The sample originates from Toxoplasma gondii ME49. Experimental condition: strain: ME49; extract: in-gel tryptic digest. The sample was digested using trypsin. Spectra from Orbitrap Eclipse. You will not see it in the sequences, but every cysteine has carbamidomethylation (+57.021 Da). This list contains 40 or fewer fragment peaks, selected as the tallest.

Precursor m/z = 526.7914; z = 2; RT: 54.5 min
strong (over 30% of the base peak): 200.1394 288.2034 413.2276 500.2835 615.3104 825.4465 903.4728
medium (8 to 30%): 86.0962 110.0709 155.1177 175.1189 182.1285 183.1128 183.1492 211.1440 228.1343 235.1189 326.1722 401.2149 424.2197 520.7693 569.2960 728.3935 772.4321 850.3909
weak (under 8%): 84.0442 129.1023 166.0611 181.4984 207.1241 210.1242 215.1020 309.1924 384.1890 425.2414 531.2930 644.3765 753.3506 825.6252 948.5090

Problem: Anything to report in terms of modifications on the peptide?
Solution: No.

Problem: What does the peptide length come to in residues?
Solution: Length: 9 residues.

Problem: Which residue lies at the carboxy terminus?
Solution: Arginine (R)

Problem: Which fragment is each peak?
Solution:
  175.12 y1
  401.21 y3
  500.28 y4
  615.31 y5
  728.39 y6
  825.45 y7
  413.23 y7²⁺
  228.13 b2
  384.19 y3-NH3
  210.12 b2-H2O
  200.14 a2
  183.15 int. LP-CO
  211.14 int. LP
  215.10 int. DV
  326.17 int. PLD
  425.24 int. PLDV
  84.04 imm(E-H2O)
  86.10 imm(L/I)

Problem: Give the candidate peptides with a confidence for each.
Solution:
#1 NLPLDVPER 99%
Apparently also in the isolation window: QVVDPHMQLQDIR (3+, m/z 526.94): y2 288.20, y4 531.29, y5 644.38, y6 772.43, y7 903.47